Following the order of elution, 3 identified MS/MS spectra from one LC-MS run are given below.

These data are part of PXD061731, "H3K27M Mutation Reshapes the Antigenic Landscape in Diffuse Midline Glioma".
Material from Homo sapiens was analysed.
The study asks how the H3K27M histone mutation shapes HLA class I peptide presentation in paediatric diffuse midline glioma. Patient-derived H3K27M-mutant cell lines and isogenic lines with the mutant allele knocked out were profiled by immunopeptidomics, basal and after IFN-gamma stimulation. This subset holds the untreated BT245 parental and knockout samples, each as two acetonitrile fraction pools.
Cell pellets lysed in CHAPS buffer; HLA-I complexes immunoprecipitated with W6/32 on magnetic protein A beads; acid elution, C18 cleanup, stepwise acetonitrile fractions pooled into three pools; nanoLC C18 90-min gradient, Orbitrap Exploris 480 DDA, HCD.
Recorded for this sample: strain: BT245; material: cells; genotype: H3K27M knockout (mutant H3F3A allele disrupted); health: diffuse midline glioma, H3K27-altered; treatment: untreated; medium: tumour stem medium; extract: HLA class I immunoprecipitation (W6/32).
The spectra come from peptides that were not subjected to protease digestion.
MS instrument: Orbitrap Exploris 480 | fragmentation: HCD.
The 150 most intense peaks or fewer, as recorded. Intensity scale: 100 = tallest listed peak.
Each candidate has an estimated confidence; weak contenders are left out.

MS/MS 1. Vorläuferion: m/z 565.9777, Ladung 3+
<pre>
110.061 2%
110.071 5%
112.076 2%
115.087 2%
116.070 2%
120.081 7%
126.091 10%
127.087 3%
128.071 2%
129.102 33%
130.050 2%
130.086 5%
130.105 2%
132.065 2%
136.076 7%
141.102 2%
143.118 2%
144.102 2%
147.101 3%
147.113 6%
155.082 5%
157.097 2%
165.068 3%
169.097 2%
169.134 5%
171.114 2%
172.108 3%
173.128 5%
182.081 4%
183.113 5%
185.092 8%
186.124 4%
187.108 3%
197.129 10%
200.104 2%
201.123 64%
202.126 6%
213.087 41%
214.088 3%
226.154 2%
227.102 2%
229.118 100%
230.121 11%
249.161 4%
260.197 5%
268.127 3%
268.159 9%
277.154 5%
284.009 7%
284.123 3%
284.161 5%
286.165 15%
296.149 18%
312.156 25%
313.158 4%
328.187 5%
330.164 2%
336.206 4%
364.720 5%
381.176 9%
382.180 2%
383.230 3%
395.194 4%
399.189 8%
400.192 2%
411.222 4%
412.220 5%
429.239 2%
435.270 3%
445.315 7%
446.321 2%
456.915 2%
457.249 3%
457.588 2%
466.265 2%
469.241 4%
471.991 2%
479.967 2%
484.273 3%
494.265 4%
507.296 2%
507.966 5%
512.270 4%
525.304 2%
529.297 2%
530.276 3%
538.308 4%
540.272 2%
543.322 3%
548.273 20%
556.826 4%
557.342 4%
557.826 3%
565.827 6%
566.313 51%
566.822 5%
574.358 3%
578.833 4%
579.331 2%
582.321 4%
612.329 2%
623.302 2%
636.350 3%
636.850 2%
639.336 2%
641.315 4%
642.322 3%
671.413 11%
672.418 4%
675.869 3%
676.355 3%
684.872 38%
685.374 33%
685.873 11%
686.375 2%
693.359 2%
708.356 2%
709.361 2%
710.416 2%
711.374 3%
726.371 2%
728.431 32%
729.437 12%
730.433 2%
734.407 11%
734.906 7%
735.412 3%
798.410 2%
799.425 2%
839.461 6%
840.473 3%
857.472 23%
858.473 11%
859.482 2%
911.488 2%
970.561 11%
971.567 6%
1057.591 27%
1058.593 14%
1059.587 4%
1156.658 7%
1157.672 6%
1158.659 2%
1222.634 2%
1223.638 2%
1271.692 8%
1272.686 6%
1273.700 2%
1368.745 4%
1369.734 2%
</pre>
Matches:
1. VEVPDVSLEGPEGKLK (0.99)
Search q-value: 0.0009 | Order not shown by the fragments: V1-E2, G13-K14
Fragment assignments: 127.087 = internal GP-28; 129.102 = y1-18; 130.086 = y1-17; 130.105 = y1-18 13C; 147.113 = y1; 155.082 = internal GP; 169.097 = internal VS-18; 169.134 = internal VP-28; 185.092 = internal PD-28; 186.124 = internal GK; 187.108 = internal VS; 197.129 = internal VP; 201.123 = a2; 202.126 = a2 13C; 213.087 = internal PD; 214.088 = internal PD 13C; 227.102 = internal PE; 229.118 = b2; 230.121 = b2 13C; 260.197 = y2; 284.123 = internal EGP; 312.156 = internal VPD; 313.158 = internal VPD 13C; 328.187 = b3; 330.164 = internal SLE; 336.206 = y6^2+; 364.720 = y7^2+; 399.189 = internal PDVS; 400.192 = internal PDVS 13C; 411.222 = internal VPDV; 412.220 = internal PEGK; 429.239 = y8^2+; 445.315 = y4; 446.321 = y4 13C; 456.915 = y13^3+; 457.249 = y13^3+ 13C; 457.588 = y13^3+ 13C2; 512.270 = a5; 525.304 = internal PEGKL; 529.297 = y10^2+; 540.272 = b5; 574.358 = y5; 578.833 = y11^2+; 579.331 = y11^2+ 13C; 636.350 = y12^2+; 636.850 = y12^2+ 13C; 639.336 = b6; 641.315 = internal PDVSLE; 642.322 = internal PDVSLE 13C; 671.413 = y6; 672.418 = y6 13C; 675.869 = y13-18^2+; 676.355 = y13-17^2+; 684.872 = y13^2+; 685.374 = y13^2+ 13C; 685.873 = y13^2+ 13C2; 686.375 = y13^2+ 13C3; 708.356 = b7-18; 710.416 = y7-18; 726.371 = b7; 728.431 = y7; 729.437 = y7 13C; 734.407 = y14^2+; 734.906 = y14^2+ 13C; 735.412 = y14^2+ 13C2; 839.461 = b8; 857.472 = y8; 858.473 = y8 13C; 859.482 = y8 13C2; 970.561 = y9; 971.567 = y9 13C; 1057.591 = y10; 1058.593 = y10 13C; 1059.587 = y10 13C2; 1156.658 = y11; 1271.692 = y12; 1272.686 = y12 13C; 1273.700 = y12 13C2; 1368.745 = y13

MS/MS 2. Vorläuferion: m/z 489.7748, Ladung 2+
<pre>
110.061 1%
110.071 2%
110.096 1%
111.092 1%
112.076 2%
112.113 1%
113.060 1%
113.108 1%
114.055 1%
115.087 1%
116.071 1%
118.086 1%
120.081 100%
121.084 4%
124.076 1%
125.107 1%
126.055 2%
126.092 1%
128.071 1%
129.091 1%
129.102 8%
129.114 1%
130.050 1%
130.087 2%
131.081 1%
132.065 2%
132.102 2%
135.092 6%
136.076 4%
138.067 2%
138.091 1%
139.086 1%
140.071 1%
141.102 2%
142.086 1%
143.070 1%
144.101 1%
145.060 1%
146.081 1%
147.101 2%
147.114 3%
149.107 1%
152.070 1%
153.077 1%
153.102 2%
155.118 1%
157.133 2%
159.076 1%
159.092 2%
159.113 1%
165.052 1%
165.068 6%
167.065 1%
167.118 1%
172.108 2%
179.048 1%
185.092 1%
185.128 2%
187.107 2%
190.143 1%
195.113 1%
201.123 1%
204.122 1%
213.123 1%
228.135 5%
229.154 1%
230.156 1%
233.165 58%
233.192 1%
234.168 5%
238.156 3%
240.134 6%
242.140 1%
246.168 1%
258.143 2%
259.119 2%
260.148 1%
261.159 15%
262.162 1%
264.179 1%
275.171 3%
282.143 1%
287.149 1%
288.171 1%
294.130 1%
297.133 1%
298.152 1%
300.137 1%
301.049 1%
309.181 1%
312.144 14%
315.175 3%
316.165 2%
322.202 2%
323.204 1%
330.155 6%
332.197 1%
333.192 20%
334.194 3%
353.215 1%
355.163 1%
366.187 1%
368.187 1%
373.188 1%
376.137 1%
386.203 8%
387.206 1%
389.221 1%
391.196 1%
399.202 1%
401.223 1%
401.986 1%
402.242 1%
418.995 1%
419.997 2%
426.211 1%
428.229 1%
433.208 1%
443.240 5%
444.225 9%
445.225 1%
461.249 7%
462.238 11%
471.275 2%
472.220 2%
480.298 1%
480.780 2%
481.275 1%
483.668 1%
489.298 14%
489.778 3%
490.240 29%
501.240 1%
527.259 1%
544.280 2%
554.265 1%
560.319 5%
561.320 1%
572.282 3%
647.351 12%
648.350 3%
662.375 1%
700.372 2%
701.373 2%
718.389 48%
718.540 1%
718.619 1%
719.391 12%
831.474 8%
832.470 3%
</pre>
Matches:
1. FLASVQWK (0.99)
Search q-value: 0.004 | Order not shown by the fragments: none
Fragment assignments: 120.081 = imm(F); 121.084 = imm(F) 13C; 129.102 = y1-18; 130.087 = y1-17; 131.081 = internal AS-28; 147.114 = y1; 157.133 = internal LA-28; 159.076 = internal AS; 159.092 = imm(W); 159.113 = internal SV-28; 185.128 = internal LA; 187.107 = internal SV; 228.135 = internal VQ; 233.165 = a2; 234.168 = a2 13C; 240.134 = internal ASV-18; 258.143 = internal ASV; 261.159 = b2; 262.162 = b2 13C; 315.175 = y5-18^2+; 316.165 = y2-17; 332.197 = b3; 333.192 = y2; 334.194 = y2 13C; 386.203 = internal ASVQ; 387.206 = internal ASVQ 13C; 401.223 = b4-18; 443.240 = y3-18; 444.225 = y3-17; 445.225 = y3-17 13C; 461.249 = y3; 489.778 = p^2+; 560.319 = y4; 561.320 = y4 13C; 647.351 = y5; 648.350 = y5 13C; 700.372 = y6-18; 718.389 = y6; 719.391 = y6 13C; 831.474 = y7; 832.470 = y7 13C

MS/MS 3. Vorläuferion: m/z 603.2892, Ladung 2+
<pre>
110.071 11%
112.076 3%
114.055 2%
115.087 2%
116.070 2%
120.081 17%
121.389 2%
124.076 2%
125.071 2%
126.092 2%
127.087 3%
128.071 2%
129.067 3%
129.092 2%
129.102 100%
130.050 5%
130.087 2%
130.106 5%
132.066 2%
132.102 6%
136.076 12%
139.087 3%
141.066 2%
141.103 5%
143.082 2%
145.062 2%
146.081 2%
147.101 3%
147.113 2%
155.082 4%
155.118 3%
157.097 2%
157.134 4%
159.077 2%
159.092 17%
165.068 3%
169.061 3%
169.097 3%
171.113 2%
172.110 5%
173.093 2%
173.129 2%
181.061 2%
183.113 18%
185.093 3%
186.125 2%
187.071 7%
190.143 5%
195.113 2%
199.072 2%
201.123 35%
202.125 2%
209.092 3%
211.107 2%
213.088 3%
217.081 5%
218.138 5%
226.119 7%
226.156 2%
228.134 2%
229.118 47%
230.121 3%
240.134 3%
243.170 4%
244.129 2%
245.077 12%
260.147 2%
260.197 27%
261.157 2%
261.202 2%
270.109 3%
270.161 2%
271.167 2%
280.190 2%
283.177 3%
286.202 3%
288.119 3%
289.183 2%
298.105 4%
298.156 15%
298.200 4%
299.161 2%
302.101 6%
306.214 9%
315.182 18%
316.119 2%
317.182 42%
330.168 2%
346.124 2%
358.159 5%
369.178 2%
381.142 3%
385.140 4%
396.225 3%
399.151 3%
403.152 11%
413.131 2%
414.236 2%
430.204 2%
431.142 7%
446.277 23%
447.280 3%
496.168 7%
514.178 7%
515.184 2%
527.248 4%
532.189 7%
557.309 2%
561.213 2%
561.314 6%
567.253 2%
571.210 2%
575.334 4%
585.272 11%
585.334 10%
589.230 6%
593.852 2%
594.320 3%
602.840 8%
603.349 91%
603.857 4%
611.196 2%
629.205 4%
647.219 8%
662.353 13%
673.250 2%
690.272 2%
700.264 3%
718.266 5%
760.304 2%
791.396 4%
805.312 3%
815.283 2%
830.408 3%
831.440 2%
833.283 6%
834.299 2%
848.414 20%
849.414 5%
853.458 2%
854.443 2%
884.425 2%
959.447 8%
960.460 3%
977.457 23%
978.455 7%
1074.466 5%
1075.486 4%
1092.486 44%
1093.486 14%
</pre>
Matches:
1. IDEGETDWKL (0.99)
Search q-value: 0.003 | Order not shown by the fragments: T6-D7
Fragment assignments: 132.102 = y1; 159.092 = imm(W); 201.123 = a2; 202.125 = a2 13C; 211.107 = b2-18; 229.118 = b2; 230.121 = b2 13C; 243.170 = y2-17; 260.197 = y2; 261.202 = y2 13C; 270.109 = internal GET-18; 288.119 = internal GET; 302.101 = internal DEG; 330.168 = a3; 346.124 = internal ETD; 358.159 = b3; 431.142 = internal DEGE; 446.277 = y3; 447.280 = y3 13C; 662.353 = y5; 760.304 = b7; 791.396 = y6; 830.408 = y7-18; 848.414 = y7; 849.414 = y7 13C; 959.447 = y8-18; 977.457 = y8; 978.455 = y8 13C; 1074.466 = b9; 1092.486 = y9; 1093.486 = y9 13C